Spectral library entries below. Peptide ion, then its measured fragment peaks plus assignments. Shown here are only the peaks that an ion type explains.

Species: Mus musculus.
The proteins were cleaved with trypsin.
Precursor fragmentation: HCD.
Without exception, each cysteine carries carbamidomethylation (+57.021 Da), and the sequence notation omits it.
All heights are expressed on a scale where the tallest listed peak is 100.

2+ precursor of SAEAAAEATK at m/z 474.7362
- 102.056 = 19 [imm E]
- 115.087 = 5 [internal AA-CO]
- 129.103 = 13 [y1-H2O]
- 130.087 = 7 [y1-NH3]
- 131.082 = 100 [a2]
- 141.066 = 1 [b2-H2O]
- 143.082 = 11 [internal AA]
- 147.113 = 14 [y1]
- 155.082 = 9 [internal AT-H2O]
- 159.077 = 58 [b2]
- 173.092 = 15 [internal AT]
- 183.077 = 6 [internal AE-H2O]
- 201.087 = 26 [internal AE]
- 214.119 = 5 [internal AAA]
- 230.150 = 6 [y2-H2O]
- 248.161 = 22 [y2]
- 254.114 = 7 [internal AEA-H2O]
- 270.109 = 3 [b3-H2O]
- 272.124 = 22 [internal AEA]
- 284.125 = 3 [internal EAT-H2O]
- 288.119 = 11 [b3]
- 301.188 = 4 [y3-H2O]
- 302.135 = 2 [internal EAT]
- 319.198 = 25 [y3]
- 341.146 = 2 [b4-H2O]
- 343.162 = 11 [internal AEAA]
- 359.156 = 2 [b4]
- 373.172 = 3 [internal AEAT]
- 430.230 = 7 [y4-H2O]
- 448.241 = 15 [y4]
- 501.267 = 3 [y5-H2O]
- 519.278 = 20 [y5]
- 572.305 = 3 [y6-H2O]
- 590.315 = 23 [y6]
- 643.341 = 3 [y7-H2O]
- 661.352 = 25 [y7]
- 772.385 = 6 [y8-H2O]
- 790.395 = 14 [y8]
Confidence in the match: 99%

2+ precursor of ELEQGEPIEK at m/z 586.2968
- 102.055 = 44 [a1]
- 129.103 = 28 [y1-H2O]
- 130.086 = 13 [y1-NH3]
- 147.113 = 29 [y1]
- 183.149 = 45 [internal PI-CO]
- 187.071 = 12 [internal GE]
- 211.144 = 9 [internal PI]
- 215.139 = 99 [a2]
- 225.124 = 25 [b2-H2O]
- 243.134 = 24 [b2]
- 258.145 = 42 [y2-H2O]
- 276.155 = 43 [y2]
- 340.187 = 29 [internal EPI]
- 389.239 = 8 [y3]
- 486.292 = 100 [y4]
- 672.357 = 33 [y6]
- 783.387 = 22 [y7-NH3]
Confidence in the match: 99%

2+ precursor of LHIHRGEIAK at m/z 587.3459
- 102.055 = 5 [imm E]
- 110.072 = 53 [imm H]
- 129.102 = 47 [y1-H2O]
- 130.086 = 37 [y1-NH3]
- 147.113 = 45 [y1]
- 200.140 = 8 [y2-H2O]
- 218.150 = 16 [y2]
- 223.155 = 42 [a2]
- 251.150 = 100 [b2]
- 364.234 = 15 [b3]
- 422.232 = 21 [b7++]
- 480.230 = 5 [internal HRGE]
- 530.804 = 17 [y9++]
- 673.398 = 5 [y6]
- 793.433 = 6 [y7-NH3]
- 810.458 = 38 [y7]
- 815.462 = 8 [a7]
- 843.458 = 21 [b7]
- 906.515 = 5 [y8-NH3]
- 923.542 = 53 [y8]
- 999.590 = 6 [a9]
- 1027.578 = 5 [b9]
Confidence in the match: 99%

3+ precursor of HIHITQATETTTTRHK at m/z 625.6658
- 101.071 = 10 [imm Q]
- 102.056 = 9 [imm E]
- 110.072 = 73 [imm H]
- 129.103 = 33 [y1-H2O]
- 130.087 = 15 [y1-NH3]
- 147.113 = 15 [y1]
- 185.092 = 6 [internal TT-H2O]
- 187.144 = 37 [internal IT-CO]
- 203.103 = 7 [internal TT]
- 213.088 = 4 [internal TE-H2O]
- 215.139 = 13 [internal IT]
- 223.156 = 100 [a2]
- 230.114 = 7 [internal TQ]
- 231.098 = 5 [internal TE]
- 251.150 = 73 [b2]
- 266.161 = 3 [y2-H2O]
- 284.172 = 5 [y2]
- 292.669 = 10 [b5-H2O++]
- 301.151 = 5 [internal TQA]
- 334.188 = 4 [internal HIT-H2O]
- 352.199 = 5 [internal HIT]
- 356.698 = 22 [b6-H2O++]
- 365.703 = 18 [b6++]
- 370.199 = 31 [b3-H2O]
- 388.209 = 11 [b3]
- 401.221 = 14 [b7++]
- 422.736 = 4 [y7++]
- 442.741 = 16 [b8-H2O++]
- 501.293 = 6 [b4]
- 541.321 = 5 [y4]
- 584.332 = 7 [b5-H2O]
- 602.340 = 5 [b5]
- 642.368 = 15 [y5]
- 730.398 = 5 [b6]
- 743.417 = 19 [y6]
- 812.923 = 6 [y14++]
- 826.450 = 2 [y7-H2O]
- 844.465 = 23 [y7]
- 955.494 = 5 [y8-H2O]
- 973.507 = 14 [y8]
- 1074.551 = 8 [y9]
- 1145.588 = 6 [y10]
- 1374.694 = 7 [y12]
Confidence in the match: 99%

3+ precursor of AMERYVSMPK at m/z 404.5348
- 101.108 = 7 [imm K]
- 102.055 = 5 [imm E]
- 104.053 = 27 [imm M]
- 129.102 = 100 [y1-H2O]
- 130.086 = 28 [y1-NH3]
- 136.076 = 23 [imm Y]
- 147.113 = 47 [y1]
- 175.090 = 39 [a2]
- 203.085 = 4 [b2]
- 226.155 = 27 [y2-H2O]
- 227.139 = 5 [y2-NH3]
- 244.165 = 96 [y2]
- 375.205 = 3 [y3]
- 417.191 = 5 [internal MER]
- 440.738 = 4 [y7++]
- 462.237 = 7 [y4]
- 488.228 = 8 [b4]
- 505.259 = 10 [y8++]
- 570.780 = 5 [y9++]
Confidence in the match: 99%